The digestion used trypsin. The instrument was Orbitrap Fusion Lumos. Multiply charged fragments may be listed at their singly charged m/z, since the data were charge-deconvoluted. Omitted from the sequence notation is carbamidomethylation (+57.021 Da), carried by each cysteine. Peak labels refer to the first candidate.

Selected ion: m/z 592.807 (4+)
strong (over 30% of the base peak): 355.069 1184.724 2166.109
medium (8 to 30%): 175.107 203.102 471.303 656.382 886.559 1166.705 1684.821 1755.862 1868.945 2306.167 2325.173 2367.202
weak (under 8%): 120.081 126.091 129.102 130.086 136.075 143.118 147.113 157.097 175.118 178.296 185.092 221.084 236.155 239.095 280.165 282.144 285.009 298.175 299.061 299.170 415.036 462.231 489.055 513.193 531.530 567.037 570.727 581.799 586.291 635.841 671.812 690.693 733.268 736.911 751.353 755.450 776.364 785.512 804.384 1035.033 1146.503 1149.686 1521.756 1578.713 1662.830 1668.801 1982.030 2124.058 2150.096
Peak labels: 129.10 int(VG-CO), 136.08 imm Y, 157.10 int(VG), 175.11 a2, 175.12 y1, 185.09 b2-H2O, 203.10 b2, 236.16 y4^2+, 280.17 int(PSI-H2O), 282.14 b3-H2O, 298.18 int(PSI), 471.30 y4, 656.38 y6, 755.45 y7, 1035.03 y19^2+, 1521.76 y14, 1684.82 y15, 1755.86 y16, 1868.95 y17, 1982.03 y18, 2166.11 y20
Possible identities:
- TTPSIIAYTQDGETLVGQPAKR with a sodium ion in place of a proton (+21.982 Da) (unlocalised), probability 0.90
Measured neutral mass: 2367.199 Da